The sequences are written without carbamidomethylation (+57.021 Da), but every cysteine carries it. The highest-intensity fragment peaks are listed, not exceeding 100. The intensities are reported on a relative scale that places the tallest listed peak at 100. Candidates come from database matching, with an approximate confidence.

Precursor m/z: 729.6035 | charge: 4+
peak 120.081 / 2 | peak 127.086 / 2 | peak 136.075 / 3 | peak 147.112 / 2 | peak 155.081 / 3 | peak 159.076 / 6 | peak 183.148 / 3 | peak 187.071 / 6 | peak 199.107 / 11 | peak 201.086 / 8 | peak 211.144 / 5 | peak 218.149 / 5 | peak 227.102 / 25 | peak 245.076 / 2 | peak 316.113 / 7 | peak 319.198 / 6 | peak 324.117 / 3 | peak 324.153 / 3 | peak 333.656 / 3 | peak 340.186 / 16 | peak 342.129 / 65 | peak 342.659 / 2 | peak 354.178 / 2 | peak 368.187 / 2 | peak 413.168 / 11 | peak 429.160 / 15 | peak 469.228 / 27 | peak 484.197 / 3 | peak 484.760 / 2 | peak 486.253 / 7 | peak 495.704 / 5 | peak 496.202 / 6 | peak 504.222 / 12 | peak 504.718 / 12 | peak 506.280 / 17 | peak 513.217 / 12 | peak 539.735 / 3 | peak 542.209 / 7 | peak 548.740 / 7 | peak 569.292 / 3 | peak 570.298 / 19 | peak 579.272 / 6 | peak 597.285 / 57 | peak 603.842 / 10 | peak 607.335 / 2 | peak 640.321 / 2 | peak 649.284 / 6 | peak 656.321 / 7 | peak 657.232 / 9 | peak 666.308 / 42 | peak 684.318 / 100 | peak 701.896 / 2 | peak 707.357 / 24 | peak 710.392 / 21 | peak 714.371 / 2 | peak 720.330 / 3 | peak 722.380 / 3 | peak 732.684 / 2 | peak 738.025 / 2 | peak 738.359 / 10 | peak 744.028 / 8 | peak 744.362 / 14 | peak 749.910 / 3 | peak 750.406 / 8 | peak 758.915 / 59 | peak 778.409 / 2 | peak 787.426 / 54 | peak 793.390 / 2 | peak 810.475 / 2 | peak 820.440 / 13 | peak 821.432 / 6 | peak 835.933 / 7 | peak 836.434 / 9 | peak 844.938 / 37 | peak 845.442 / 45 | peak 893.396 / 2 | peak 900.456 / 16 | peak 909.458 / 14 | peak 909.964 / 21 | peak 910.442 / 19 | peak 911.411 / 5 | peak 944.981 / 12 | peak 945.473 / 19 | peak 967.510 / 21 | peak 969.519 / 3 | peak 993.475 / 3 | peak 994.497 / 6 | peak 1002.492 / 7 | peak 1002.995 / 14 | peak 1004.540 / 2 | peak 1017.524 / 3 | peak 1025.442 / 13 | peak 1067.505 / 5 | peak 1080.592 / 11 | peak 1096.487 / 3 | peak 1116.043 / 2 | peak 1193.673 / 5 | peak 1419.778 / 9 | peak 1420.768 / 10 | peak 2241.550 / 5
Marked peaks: 147.112 (y1 +K), 218.149 (y2 +A), 319.198 (y3 +T), 570.298 (y6 +GGH), 707.357 (y7 +H), 354.178 (y7^2), 820.440 (y8 +I), 967.510 (y9 +F), 1080.592 (y10 +L), 1193.673 (y11 +L), 1419.778 (y13 +PE), 710.392 (y13^2), 758.915 (y14^2 +P), 506.280 (y14^3), 787.426 (y15^2 +G), 844.938 (y16^2 +D), 909.458 (y17^2 +E), 944.981 (y18^2 +A), 1002.492 (y19^2 +D), 744.028 (y21^3 +PE), 749.910 (y14-18^2), 750.406 (y14-17^2), 835.933 (y16-18^2), 836.434 (y16-17^2), 900.456 (y17-18^2), 324.153 (b3-18), 316.113 (int. GEE), 324.117 (int. PED-18), 340.186 (int. PEL), 342.129 (int. PED), 413.168 (int. PEDA), 429.160 (int. SPED), 542.209 (int. PEDAE), 657.232 (int. PEDAED), 120.081 (Imm-F), 744.362 (y21^3 M+1), 845.442 (y16^2 M+1), 909.964 (y17^2 M+1), 1002.995 (y19^2 M+1)
Proposed sequence: (ac)-IGEEQSPEDAEDGPPELLFIHGGHTAK
Confidence in the match: 90%
Other contenders: -
Formula: C127H191N33O46
Monoisotopic mass: 2914.3621 Da
Mass error: +7.8 ppm
Source protein: Histone-binding protein RBBP4 (RBBP4, Q09028)
Protein positions: 350-376
Organism: Homo sapiens
Measured neutral mass: 2914.385 Da

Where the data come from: The analysed material came from Homo sapiens. Protease for the digest: trypsin. Fragmentation | HCD.